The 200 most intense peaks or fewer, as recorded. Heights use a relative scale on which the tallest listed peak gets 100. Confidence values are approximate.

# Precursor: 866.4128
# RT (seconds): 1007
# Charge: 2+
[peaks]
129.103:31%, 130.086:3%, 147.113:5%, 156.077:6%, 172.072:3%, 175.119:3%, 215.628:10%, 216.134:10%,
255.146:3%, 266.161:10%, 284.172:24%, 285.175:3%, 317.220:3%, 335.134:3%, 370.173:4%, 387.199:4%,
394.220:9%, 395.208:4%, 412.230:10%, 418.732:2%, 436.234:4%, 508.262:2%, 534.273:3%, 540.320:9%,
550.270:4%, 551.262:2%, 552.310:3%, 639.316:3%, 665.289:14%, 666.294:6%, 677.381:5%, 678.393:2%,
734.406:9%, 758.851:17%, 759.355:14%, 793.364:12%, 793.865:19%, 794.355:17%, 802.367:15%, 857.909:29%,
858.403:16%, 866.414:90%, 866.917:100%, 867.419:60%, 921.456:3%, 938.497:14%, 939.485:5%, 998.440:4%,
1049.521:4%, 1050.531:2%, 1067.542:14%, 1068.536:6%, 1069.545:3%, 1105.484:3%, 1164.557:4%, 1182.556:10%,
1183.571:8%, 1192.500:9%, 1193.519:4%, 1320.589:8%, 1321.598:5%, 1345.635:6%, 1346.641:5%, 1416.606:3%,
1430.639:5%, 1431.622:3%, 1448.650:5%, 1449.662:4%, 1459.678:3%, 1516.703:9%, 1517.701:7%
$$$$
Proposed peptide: SKGNYDEGFGHKQHK
Reliability: very high
Modified residues: none
Mass error: -0.8 ppm
Explained intensity: 87%
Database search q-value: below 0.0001
Observed mass: 1730.811 Da
Stretches of unproven order: S1-K2, G8-F9
Ions assigned: 129.10: y1-H2O; 130.09: y1-NH3; 147.11: y1; 172.07: internal-GN; 216.13: b2; 255.15: b3-H2O; 266.16: y2-H2O; 284.17: y2; 285.18: y2 iso1; 335.13: internal-GNY; 370.17: b4-NH3; 387.20: b4; 394.22: y3-H2O; 395.21: y3-NH3; 412.23: y3; 534.27: y9++; 540.32: y4; 550.27: b5; 665.29: b6; 666.29: b6 iso1; 677.38: y5; 734.41: y6; 758.85: y13++; 759.36: y13++ iso1; 793.36: b14++; 793.87: b14++ iso1; 857.91: parent-NH3++; 858.40: parent-NH3++ iso1; 866.41: parent++; 866.92: parent++ iso1; 867.42: parent++ iso2; 921.46: y8-NH3; 938.50: y8; 1049.52: y9-H2O; 1050.53: y9-H2O iso1; 1067.54: y9; 1068.54: y9 iso1; 1069.55: y9 iso2; 1164.56: y10-H2O; 1182.56: y10; 1192.50: b11; 1320.59: b12; 1321.60: b12 iso1; 1345.64: y11; 1346.64: y11 iso1; 1430.64: b13-H2O; 1431.62: b13-NH3; 1448.65: b13; 1449.66: b13 iso1; 1459.68: y12; 1516.70: y13; 1517.70: y13 iso1

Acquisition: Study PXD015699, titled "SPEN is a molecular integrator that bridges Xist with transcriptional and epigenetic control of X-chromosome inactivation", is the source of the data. The sample was sourced from Mus musculus. Sample details: material: nuclear extract; extract: GFP-trap immunoprecipitate. Digestion enzyme: trypsin. The fragmentation method was HCD, and the measurements were made on Q Exactive HF-X.